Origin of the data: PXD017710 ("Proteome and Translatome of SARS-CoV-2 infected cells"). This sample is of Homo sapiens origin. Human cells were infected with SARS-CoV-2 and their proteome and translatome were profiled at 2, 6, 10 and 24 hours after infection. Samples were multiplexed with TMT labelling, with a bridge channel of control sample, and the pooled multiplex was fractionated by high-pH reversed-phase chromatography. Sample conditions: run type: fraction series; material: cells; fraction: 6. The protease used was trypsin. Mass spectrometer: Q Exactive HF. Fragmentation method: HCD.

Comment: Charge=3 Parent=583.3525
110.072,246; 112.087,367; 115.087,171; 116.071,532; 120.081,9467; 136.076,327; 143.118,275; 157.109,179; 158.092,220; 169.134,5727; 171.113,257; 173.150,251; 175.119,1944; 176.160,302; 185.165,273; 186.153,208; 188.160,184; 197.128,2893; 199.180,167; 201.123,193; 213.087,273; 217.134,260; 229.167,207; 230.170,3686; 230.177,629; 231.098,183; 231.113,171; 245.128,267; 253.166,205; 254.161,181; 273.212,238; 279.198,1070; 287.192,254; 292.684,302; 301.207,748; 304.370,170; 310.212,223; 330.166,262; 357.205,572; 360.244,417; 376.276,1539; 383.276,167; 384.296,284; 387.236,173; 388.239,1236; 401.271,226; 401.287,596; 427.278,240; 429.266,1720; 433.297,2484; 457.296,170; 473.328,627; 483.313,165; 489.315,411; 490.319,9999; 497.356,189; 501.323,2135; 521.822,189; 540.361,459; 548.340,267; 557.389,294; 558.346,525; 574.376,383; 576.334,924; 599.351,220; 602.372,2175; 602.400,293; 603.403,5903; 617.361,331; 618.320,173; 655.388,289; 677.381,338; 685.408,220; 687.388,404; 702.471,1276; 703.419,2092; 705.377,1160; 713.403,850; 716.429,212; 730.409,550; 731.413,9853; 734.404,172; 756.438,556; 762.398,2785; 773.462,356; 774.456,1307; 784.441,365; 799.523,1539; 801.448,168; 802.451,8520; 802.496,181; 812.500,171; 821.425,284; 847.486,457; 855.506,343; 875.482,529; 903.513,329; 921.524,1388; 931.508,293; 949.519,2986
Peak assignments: 376.276 y1 +K(+229.16); 433.297 y2 +G; 490.319 y3 +G; 603.403 y4 +L; 702.471 y5 +V; 799.523 y6 +P; 287.192 b1 +(+229.16)-G; 388.239 b2 +T; 501.323 b3 +L; 602.372 b4 +T; 731.413 b5 +E; 802.451 b6 +A; 949.519 b7 +F; 483.313 b3-H2O; 713.403 b5-H2O; 784.441 b6-H2O; 931.508 b7-H2O; 360.244 a2; 473.328 a3; 574.376 a4; 703.419 a5; 774.456 a6; 921.524 a7; 143.118 internal-LG-CO; 169.134 internal-PV-CO; 171.113 internal-LG; 197.128 internal-PV; 213.087 internal-TE-H2O; 217.134 internal-FP-CO; 231.098 internal-TE; 245.128 internal-FP; 310.212 internal-PVL; 120.081 F immonium; 230.170 intact tag
First choice: (+229.16)-GTLTEAFPVLGGK(+229.16), very strong
Modifications: a TMT 6/10/11-plex tag on the N-terminus and a TMT 6/10/11-plex tag on K13 | Formula: C75[13C]8H136N16[15N]2O22 | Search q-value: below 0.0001 | Source protein: Tripeptidyl-peptidase 2 (TPP2, P29144) | Observed mass: 1747.036 Da | Order taken from the database: none